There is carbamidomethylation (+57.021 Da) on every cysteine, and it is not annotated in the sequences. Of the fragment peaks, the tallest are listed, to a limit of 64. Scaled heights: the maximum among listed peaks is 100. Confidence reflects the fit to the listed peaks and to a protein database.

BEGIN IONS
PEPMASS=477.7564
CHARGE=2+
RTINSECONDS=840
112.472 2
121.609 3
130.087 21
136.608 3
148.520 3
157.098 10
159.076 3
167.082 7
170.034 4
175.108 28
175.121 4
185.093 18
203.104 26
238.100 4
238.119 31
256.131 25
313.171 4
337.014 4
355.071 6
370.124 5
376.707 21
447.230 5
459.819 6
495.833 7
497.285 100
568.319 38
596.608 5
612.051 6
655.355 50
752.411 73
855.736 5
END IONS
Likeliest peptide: TTPSAPPQR (confidence 99%)
Molecular formula: C40H67N13O14
Calculated monoisotopic mass: 953.4930 Da
Precursor error: +5.4 ppm
Neutral mass: 953.498 Da
Peaks accounted for:
- 159.076: SA internal
- 175.108: a2
- 175.121: y1
- 185.093: b2-H2O
- 203.104: b2
- 238.119: PSA-H2O internal
- 256.131: PSA internal
- 376.707: y7(2+)
- 497.285: y4
- 568.319: y5
- 655.355: y6
- 752.411: y7

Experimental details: The sample comes from Homo sapiens. Dissociation method: HCD.